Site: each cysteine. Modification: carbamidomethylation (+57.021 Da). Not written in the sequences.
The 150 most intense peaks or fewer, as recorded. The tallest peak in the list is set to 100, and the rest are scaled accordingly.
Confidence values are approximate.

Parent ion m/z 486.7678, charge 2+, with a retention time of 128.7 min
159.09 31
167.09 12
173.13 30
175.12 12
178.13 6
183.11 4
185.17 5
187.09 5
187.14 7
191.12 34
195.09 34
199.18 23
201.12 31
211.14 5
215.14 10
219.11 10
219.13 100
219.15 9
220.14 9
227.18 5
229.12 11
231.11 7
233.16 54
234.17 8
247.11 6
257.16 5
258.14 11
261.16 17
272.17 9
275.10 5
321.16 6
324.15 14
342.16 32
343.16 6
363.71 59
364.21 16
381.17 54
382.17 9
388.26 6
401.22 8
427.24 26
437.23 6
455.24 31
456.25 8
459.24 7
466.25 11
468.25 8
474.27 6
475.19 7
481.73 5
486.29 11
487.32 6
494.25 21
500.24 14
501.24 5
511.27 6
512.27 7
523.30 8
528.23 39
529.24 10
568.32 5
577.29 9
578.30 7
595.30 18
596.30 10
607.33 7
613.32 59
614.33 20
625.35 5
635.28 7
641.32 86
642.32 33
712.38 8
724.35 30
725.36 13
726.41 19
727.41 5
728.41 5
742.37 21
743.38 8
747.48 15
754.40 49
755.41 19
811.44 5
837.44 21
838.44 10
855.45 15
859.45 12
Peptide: LFGHWITV
Estimated probability: 99%
Modifications: none
Calculated mass: 971.5229 Da
Precursor mass error: -1.9 ppm
Explained intensity: 58%
Bond coverage: 6 of 7
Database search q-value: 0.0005
Protein match: GDP-mannose 4,6-dehydratase (rfbD, O67175)
Neutral mass: 971.521 Da
Specificity: one end was not made by the enzyme
Stretches of unproven order: G3-H4
Assigned peaks: 219.13: y2; 641.32: b5; 613.32: a5; 381.17: int. GHW; 233.16: a2; 754.40: b6; 528.23: int. FGHW; 642.32: b5 isotope; 342.16: int. FGH; 201.12: y2-H2O; 455.24: b4; 159.09: immonium W; 427.24: a4; 837.44: b7-H2O; 494.25: int. GHWI; 614.33: a5 isotope; 755.41: b6 isotope; 726.41: a6; 261.16: b2; 855.45: b7; 859.45: y7; 529.24: int. FGHW isotope; 838.44: b7-H2O isotope; 220.14: y2 isotope; 382.17: int. GHW isotope; 456.25: b4 isotope; 401.22: int. WIT; 234.17: a2 isotope; 712.38: y6; 437.23: b4-H2O; 343.16: int. FGH isotope; 321.16: b5^2; 727.41: a6 isotope

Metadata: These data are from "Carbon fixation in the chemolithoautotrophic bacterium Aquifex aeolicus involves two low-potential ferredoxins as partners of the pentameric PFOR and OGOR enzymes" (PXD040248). The specimen is from Aquifex aeolicus. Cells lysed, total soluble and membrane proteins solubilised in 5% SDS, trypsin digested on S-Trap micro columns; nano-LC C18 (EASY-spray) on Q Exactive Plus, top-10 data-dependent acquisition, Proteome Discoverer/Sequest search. The sample: strain: VF5; material: cells; medium: SME mineral medium with thiosulfate under H2/CO2; time: late exponential phase; extract: total protein extract (5% SDS), S-Trap digestion. Digestion: trypsin. Spectra were acquired by HCD fragmentation.